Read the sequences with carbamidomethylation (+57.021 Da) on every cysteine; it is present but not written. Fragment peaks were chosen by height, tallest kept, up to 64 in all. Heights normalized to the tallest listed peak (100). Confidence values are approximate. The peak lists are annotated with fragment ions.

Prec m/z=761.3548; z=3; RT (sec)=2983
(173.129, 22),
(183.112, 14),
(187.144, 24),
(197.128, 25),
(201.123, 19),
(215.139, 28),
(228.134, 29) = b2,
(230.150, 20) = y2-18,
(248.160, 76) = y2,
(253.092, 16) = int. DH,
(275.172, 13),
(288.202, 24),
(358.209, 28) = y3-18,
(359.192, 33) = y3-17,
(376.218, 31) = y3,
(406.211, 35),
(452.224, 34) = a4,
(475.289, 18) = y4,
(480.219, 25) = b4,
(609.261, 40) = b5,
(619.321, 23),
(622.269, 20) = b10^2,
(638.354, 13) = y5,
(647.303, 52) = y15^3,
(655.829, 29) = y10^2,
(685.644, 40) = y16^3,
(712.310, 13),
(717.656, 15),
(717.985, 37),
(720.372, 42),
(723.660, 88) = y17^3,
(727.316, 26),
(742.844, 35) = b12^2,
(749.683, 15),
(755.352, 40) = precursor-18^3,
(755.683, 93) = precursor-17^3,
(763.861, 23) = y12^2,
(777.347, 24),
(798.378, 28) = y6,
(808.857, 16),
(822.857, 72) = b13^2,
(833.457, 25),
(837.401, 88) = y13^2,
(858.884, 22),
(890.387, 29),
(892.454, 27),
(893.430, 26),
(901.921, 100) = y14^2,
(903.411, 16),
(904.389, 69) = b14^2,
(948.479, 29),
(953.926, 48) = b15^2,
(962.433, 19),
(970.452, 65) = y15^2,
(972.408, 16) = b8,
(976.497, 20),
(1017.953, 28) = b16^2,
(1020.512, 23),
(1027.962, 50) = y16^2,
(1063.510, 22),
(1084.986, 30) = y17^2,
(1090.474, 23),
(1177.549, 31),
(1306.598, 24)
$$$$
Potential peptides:
1. INDHEFTDRDLQCYVQTK (confidence 0.99)
Molecular formula: C97H148N28O34S; Matched intensity: 65%; Backbone bonds with an ion: 13 of 17; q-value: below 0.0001; Precursor neutral mass: 2281.043 Da

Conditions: Organism: Nasonia vitripennis. Protein cleavage by trypsin. Acquired on Q Exactive HF.